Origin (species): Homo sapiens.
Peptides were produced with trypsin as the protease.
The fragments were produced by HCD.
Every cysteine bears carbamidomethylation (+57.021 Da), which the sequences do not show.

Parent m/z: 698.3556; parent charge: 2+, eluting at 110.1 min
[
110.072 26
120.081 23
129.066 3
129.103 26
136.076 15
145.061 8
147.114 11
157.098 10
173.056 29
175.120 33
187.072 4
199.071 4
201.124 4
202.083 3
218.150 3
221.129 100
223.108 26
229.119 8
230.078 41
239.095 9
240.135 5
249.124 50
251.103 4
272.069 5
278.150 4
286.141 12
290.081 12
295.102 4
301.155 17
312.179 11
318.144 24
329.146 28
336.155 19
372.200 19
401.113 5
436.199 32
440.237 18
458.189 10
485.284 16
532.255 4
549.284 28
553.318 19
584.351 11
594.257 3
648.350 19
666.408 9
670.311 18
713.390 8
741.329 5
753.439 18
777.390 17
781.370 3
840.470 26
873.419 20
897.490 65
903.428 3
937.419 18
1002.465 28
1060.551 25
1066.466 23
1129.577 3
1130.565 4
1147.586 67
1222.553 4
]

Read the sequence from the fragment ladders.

In neutral form, the 2+ precursor at m/z 698.3556 has a mass of 1394.697 Da.

y ladder, starting at 19.018 for water plus a proton, read from the C-terminus:
y1 175.120: +156.102 = R
y2 312.179: +137.059 = H
y3 440.237: +128.058 = Q
y4 553.318: +113.081 = L/I
y5 666.408: +113.090 = L/I
y6 753.439: +87.031 = S
y7 840.470: +87.031 = S
y8 897.490: +57.020 = G
y9 1060.551: +163.061 = Y
y10 1147.586: +87.035 = S
What is left from the last y ion to MH+: 248.12 = maybe F + T; order not shown

b ions, from the N-terminus, starting at a proton (1.007):
b2 249.124: +248.117 = maybe F + T; order not shown
b3 336.155: +87.031 = S

From these steps alone: [248.117]SYGSSLLQHR. I and L are not distinguished.

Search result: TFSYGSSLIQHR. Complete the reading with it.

The gap of 248.117 is TF, calculated 248.116.
Total: 1394.694 Da calculated, 1394.697 Da from the precursor.

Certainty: 0.99
Peak identities: imm(H) at 110.072 | imm(F) at 120.081 | imm(Y) at 136.076 | int GS at 145.061 | y1 at 175.120 | int SL at 201.124 | a2 at 221.129 | int SY-CO at 223.108 | b2 at 249.124 | int SY at 251.103 | y2 at 312.179 | b3-H2O at 318.144 | b3 at 336.155 | y3 at 440.237 | y4 at 553.318 | y5 at 666.408 | y6 at 753.439 | y7 at 840.470 | y8 at 897.490 | y9 at 1060.551 | y10-H2O at 1129.577 | y10-NH3 at 1130.565 | y10 at 1147.586